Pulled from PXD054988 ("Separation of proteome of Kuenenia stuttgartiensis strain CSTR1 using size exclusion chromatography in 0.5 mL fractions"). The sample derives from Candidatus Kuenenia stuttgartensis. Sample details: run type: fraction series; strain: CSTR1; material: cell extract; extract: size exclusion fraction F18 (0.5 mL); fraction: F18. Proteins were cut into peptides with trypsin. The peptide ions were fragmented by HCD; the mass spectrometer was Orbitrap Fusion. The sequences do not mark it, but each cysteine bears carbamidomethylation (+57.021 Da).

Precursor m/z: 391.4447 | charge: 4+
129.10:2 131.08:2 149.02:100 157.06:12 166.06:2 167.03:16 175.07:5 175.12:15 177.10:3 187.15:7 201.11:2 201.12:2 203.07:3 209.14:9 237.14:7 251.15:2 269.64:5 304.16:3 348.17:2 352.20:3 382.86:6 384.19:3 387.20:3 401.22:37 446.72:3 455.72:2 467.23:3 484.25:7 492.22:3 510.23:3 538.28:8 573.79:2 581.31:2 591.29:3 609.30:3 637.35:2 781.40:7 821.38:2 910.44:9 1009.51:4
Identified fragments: 175.12 [y1 +R], 304.16 [y2 +E], 401.22 [y3 +P], 201.11 [y3 2+], 538.28 [y4 +H], 269.64 [y4 2+], 637.35 [y5 +V], 781.40 [y7 +GS], 910.44 [y8 +E], 455.72 [y8 2+], 1009.51 [y9 +V], 573.79 [y10 2+ +H], 382.86 [y10 3+], 203.07 [b2 +SD], 384.19 [y3-NH3], 446.72 [y8-H2O 2+], 821.38 [b8-H2O], 175.07 [a2], 352.20 [internal TIH], 467.23 [internal DTIH]
First choice: SDTIHVEGSVHPER
Chance of being right: 0.99
Modified residues: none; Chemical formula: C65H103N21O24; Mass error: +0.8 ppm; Source protein: Ribosome-binding ATPase YchF (ychF, Q1PWD1); Residues: 110-123; Species: Kuenenia stuttgartiensis; Measured neutral mass: 1561.750 Da